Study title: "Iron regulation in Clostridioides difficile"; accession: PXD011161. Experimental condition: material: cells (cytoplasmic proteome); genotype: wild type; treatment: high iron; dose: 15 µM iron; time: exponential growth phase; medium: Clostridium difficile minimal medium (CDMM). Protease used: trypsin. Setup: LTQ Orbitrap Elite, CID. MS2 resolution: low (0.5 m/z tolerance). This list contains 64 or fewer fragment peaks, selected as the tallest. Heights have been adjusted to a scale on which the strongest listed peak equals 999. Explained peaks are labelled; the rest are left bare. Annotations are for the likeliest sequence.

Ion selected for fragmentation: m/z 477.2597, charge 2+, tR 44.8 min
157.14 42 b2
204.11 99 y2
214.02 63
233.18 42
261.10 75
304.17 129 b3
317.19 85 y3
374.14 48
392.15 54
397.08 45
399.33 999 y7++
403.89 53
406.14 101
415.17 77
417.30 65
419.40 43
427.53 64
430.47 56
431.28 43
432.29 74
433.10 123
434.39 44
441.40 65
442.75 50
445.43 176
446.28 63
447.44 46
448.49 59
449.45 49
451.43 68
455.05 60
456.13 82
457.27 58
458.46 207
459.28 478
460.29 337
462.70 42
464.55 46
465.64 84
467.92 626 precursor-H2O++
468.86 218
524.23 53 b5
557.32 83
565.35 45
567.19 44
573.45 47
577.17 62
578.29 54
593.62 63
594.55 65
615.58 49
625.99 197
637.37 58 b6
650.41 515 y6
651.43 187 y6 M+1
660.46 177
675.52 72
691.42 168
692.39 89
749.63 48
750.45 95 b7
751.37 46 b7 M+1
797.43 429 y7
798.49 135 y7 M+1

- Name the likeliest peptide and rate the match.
  GVM(+15.99)GYLLGK (99%)

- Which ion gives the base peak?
  The ion y7++ accounts for m/z 399.33: the last 7 residues (MGYLLGK), charge 2+.

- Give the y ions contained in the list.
  y2, y3, y6 and y7.

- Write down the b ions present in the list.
  b2, b3, b5, b6 and b7.